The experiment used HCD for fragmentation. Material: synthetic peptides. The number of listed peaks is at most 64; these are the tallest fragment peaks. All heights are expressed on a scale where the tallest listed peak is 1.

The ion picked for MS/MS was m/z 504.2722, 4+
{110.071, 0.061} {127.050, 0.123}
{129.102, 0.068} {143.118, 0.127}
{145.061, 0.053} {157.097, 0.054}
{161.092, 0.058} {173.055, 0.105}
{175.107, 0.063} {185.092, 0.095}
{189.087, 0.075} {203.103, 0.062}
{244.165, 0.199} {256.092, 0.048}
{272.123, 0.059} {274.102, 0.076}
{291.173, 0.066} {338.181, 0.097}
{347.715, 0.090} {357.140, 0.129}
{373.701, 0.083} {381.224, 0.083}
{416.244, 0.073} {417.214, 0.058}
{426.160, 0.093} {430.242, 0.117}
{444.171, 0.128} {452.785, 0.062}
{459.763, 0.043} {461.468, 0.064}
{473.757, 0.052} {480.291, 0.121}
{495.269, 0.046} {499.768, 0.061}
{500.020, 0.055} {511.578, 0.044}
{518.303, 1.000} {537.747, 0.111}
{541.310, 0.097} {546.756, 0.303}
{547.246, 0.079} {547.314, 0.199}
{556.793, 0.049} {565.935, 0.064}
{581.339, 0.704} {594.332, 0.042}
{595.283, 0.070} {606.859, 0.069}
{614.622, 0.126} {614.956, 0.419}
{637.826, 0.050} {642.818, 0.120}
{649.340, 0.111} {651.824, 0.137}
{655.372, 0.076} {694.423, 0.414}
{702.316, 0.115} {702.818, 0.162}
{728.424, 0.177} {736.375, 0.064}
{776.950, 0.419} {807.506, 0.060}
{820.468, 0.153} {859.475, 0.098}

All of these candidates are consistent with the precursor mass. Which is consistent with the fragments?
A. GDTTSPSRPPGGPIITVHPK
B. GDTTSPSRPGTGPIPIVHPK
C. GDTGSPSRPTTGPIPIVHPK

The peptide is GDTTSPSRPPGGPIITVHPK (A). Matched b and y ions stand at 17 for A, 11 for B and 5 for C.

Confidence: near certain, 99%
Assigned peaks: 244.17 (y2); 381.22 (y3); 480.29 (y4); 581.34 (y5); 291.17 (y5 2+); 694.42 (y6); 347.72 (y6 2+); 807.51 (y7); 452.79 (y8 2+); 606.86 (y12 2+); 728.42 (y14 2+); 776.95 (y15 2+); 518.30 (y15 3+); 820.47 (y16 2+); 547.31 (y16 3+); 173.06 (b2); 274.10 (b3); 129.10 (y1-H2O); 256.09 (b3-H2O); 357.14 (b4-H2O); 444.17 (b5-H2O); 546.76 (b12-H2O 2+); 547.25 (b12-NH3 2+); 595.28 (b13-H2O 2+); 651.82 (b14-H2O 2+); 145.06 (a2); 499.77 (parent-H2O 4+); 500.02 (parent-NH3 4+); 157.10 (int. SP-CO); 161.09 (int. TS-CO); 175.11 (int. TT-CO); 185.09 (int. SP); 189.09 (int. TS); 203.10 (int. TT); 272.12 (int. SPS); 338.18 (int. TVH); 110.07 (immonium H)